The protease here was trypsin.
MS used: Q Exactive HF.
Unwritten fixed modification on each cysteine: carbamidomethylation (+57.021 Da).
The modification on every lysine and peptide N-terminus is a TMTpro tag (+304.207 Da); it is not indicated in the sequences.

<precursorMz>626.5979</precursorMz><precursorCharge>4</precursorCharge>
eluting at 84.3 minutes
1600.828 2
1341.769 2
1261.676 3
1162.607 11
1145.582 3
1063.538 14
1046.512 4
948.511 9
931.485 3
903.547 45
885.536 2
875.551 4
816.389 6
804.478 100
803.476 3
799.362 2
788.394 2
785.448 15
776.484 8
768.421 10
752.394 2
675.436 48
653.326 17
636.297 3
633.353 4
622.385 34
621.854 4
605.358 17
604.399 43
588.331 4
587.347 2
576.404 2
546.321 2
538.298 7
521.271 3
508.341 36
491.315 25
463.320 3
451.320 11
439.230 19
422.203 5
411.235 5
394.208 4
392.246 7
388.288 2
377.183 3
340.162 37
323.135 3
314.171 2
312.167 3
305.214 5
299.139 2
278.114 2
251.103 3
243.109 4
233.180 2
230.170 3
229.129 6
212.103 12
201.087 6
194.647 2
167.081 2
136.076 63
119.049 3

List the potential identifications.
  SVLAEVPNQVVDYYNGK: near certain, 99%

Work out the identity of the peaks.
{"imm(Y)": 136.076, "internal AE": 201.087, "internal PN": 212.103, "internal NQ": 243.109, "internal YN": 278.114, "whole tag": 305.214, "internal LAE": 314.171, "internal PNQ": 340.162, "b1": 392.246, "internal VPNQ": 439.230, "y1": 451.320, "a2": 463.320, "b2": 491.315, "y2": 508.341, "internal PNQVV": 538.298, "a3": 576.404, "b3": 604.399, "y3-NH3": 605.358, "y3": 622.385, "internal PNQVVD": 653.326, "b4": 675.436, "y10²⁺": 752.394, "y4-NH3": 768.421, "a5": 776.484, "y4": 785.448, "b5": 804.478, "a6": 875.551, "b6-H2O": 885.536, "b6": 903.547, "y5-NH3": 931.485, "y5": 948.511, "y6-NH3": 1046.512, "y6": 1063.538, "y7-NH3": 1145.582, "y7": 1162.607, "y8": 1261.676, "b10": 1341.769, "y11": 1600.828}

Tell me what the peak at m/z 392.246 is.
m/z 392.246 is b1: the first residue (S), charge 1+.

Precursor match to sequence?
Calc. m/z 626.5977, error +0.4 ppm.